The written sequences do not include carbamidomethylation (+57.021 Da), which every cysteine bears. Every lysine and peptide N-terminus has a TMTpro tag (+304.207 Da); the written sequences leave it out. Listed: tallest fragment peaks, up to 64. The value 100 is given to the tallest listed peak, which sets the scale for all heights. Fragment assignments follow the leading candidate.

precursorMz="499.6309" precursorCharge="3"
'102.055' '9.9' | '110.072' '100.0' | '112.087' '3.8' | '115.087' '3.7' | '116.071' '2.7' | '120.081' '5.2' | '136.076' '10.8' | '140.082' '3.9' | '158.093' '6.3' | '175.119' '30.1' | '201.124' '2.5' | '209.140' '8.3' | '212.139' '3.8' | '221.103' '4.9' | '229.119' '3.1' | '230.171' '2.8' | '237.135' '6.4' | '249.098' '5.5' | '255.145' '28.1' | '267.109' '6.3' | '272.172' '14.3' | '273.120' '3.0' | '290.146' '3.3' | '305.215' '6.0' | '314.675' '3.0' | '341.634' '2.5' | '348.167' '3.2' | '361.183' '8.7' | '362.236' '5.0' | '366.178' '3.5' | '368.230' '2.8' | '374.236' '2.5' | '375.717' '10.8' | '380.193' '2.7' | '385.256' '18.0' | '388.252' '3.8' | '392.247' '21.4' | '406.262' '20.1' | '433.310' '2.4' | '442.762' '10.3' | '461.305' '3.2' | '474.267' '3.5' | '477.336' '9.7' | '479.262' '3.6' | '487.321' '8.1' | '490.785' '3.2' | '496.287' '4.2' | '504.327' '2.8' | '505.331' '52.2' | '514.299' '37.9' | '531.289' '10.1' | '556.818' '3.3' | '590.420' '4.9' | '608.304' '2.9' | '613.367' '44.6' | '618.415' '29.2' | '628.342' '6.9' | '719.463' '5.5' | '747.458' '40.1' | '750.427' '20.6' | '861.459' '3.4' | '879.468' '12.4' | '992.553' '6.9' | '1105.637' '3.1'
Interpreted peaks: 175.119 y1 +R, 272.172 y2 +P, 385.256 y3 +L, 514.299 y4 +E, 613.367 y5 +V, 750.427 y6 +H, 375.717 y6(2+), 879.468 y7 +E, 992.553 y8 +L, 1105.637 y9 +L, 392.247 b1 +S, 505.331 b2 +L, 618.415 b3 +L, 747.458 b4 +E, 442.762 b5(2+) +H, 556.818 b7(2+) +VE, 158.093 y1-NH3, 255.145 y2-NH3, 368.230 y3-NH3, 496.287 y4-H2O, 861.459 y7-H2O, 487.321 b2-H2O, 477.336 a2, 590.420 a3, 719.463 a4, 201.124 int VE-CO, 209.140 int HV-CO, 229.119 int VE, 237.135 int HV, 249.098 int EH-H2O, 267.109 int EH, 348.167 int EHV-H2O, 366.178 int EHV, 380.193 int LEH, 479.262 int LEHV, 102.055 Imm-E, 110.072 Imm-H, 112.087 Imm-R-NH3, 305.215 whole tag
Peptide candidates:
  SLLEHVELPR 0.99
Chemical formula: C61[13C]7H114N16[15N]2O19
Calculated monoisotopic mass: 1495.8683 Da
Mass error: +1.7 ppm
Share of listed intensity explained: 83%
Backbone bonds with an ion: 9 of 9
Protein match: Dematin (DMTN, Q08495)
Location: 71-80

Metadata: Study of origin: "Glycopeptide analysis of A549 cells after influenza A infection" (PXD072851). The sample: organism: Homo sapiens; influenza A virus; strain: A549; material: cells; fraction: F14. The protease used was trypsin. The method of fragmentation was HCD.